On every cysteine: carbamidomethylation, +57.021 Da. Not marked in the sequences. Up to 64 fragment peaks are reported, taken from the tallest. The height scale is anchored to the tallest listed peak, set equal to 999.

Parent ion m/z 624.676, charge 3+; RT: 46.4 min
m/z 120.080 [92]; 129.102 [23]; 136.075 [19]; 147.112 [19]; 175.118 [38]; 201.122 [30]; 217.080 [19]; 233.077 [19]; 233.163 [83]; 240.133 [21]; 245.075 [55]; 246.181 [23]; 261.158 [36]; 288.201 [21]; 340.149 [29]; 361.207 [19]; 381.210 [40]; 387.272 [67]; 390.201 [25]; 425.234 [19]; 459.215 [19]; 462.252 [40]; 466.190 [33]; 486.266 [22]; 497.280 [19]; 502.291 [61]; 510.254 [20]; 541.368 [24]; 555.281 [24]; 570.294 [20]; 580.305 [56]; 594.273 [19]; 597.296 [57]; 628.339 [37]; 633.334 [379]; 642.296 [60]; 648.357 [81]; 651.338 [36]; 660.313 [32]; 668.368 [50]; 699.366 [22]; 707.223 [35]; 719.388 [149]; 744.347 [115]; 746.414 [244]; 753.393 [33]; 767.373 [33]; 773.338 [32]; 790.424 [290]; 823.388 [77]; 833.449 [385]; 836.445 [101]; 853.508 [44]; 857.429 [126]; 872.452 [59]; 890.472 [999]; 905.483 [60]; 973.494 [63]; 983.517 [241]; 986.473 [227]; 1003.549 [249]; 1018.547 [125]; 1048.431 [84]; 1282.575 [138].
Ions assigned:
mz,ion
147.112,y1+ +K
246.181,y2+ +V
361.207,y3+ +D
462.252,y4+ +T
648.357,y6+ +SV
719.388,y7+ +A
790.424,y8+ +A
668.368,b8+
983.517,b11+ +PAF
129.102,y1-H2O+
1018.547,y10-H2O+
580.305,b7-NH3+
651.338,b8-NH3+
240.133,internal-APA
486.266,internal-PAFVA
120.080,imm(F)
Best match: AAGIANVAPAFVAASVTDVK
How sure: 90%
PTMs: none | Intensity explained: 23% | Cleavages seen: 9 of 19 | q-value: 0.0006 | From protein: Sulphur transport domain-containing protein (PPAR00522_LOCUS16368, A0A7S0VCB4) | Observed mass: 1871.006 Da

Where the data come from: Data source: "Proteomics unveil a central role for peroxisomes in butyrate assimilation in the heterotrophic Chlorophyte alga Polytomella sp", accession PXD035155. The sample comes from Polytomella sp. SAG 198.80. Recorded for this sample: strain: SAG 198.80; material: cells; medium: HAP medium with acetate (1 gC/L); time: exponential growth phase. Proteolysis: trypsin. MS instrument: Q Exactive HF.